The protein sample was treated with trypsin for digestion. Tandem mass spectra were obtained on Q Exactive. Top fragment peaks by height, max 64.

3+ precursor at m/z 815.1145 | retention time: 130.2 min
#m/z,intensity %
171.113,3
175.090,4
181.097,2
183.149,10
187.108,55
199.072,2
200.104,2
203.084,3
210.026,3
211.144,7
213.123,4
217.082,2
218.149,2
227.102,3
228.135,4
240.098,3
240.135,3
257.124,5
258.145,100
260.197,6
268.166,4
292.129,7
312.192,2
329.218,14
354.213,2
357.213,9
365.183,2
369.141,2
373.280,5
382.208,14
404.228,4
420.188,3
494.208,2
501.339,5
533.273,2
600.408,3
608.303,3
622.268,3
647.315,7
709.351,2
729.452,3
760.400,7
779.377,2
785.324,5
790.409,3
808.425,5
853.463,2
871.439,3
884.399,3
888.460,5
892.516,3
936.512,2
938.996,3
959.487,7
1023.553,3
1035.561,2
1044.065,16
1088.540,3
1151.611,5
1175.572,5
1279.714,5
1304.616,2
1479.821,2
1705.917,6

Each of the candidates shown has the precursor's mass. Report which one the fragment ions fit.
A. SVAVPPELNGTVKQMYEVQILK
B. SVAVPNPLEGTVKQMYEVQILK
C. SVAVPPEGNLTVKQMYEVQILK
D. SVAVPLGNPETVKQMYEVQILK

D, i.e. SVAVPLGNPETVKQMYEVQILK. Ion matches (b and y): 14 for A, 14 for B, 14 for C and 17 for D.

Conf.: 0.99
Annotation: 171.11 [internal VA] | 183.15 [internal PL-CO] | 187.11 [b2] | 211.14 [internal PL] | 227.10 [internal PE] | 228.14 [internal VQ] | 240.14 [b3-H2O] | 258.15 [b3] | 260.20 [y2] | 268.17 [internal AVP] | 329.22 [a4] | 357.21 [b4] | 373.28 [y3] | 382.21 [internal PLGN] | 501.34 [y4] | 600.41 [y5] | 608.30 [internal PLGNPE] | 729.45 [y6] | 853.46 [y14++] | 892.52 [y7] | 939.00 [y16++] | 1023.55 [y8] | 1044.07 [y18++] | 1151.61 [y9] | 1279.71 [y10] | 1479.82 [y12] | 1705.92 [y14]
Further peaks fit a co-eluting peptide: AMYQQYVQQESEAQLNEWAK (3+), giving 203.08 [b2] | 218.15 [y2] | 404.23 [y3] | 494.21 [b4] | 533.27 [y4] | 622.27 [b5] | 647.32 [y5] | 760.40 [y6] | 785.32 [b6] | 884.40 [b7] | 888.46 [y7] | 959.49 [y8] | 1088.54 [y9] | 1175.57 [y10] | 1304.62 [y11]